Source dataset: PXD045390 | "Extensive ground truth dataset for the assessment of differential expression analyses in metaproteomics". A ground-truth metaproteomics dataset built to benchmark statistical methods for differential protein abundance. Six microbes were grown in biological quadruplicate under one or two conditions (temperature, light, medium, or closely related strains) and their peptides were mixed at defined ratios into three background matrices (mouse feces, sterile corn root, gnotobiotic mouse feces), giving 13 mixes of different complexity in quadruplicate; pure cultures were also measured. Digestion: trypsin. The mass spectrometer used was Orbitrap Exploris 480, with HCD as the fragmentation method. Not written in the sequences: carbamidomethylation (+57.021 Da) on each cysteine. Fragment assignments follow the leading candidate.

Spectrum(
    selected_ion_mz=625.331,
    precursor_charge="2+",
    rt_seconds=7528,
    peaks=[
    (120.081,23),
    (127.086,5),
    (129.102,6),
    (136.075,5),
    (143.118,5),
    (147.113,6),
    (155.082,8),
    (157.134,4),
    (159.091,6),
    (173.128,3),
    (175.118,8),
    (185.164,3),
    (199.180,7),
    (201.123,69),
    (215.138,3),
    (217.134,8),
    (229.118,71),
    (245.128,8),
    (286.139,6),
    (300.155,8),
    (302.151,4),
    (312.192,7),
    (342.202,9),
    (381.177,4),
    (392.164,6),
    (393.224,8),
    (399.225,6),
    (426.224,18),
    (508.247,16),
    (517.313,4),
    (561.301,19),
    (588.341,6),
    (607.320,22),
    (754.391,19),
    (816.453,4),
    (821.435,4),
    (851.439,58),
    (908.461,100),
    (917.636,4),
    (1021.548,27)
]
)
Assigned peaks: 175.118 [y1], 393.224 [y3], 508.247 [y4], 607.320 [y5], 754.391 [y6], 851.439 [y7], 426.224 [y7²⁺], 908.461 [y8], 1021.548 [y9], 229.118 [b2], 342.202 [b3], 399.225 [b4], 201.123 [a2], 127.086 [internal GP-CO], 155.082 [internal GP], 217.134 [internal PF-CO], 245.128 [internal PF], 286.139 [internal VDA], 302.151 [internal GPF], 120.081 [F immonium]
Peptide candidates:
1. DLLGPFVDAFR	0.99
PTMs: none
Calculated mass: 1248.6503 Da
Backbone bonds with an ion: 8 of 10
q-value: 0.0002
Measured neutral mass: 1248.647 Da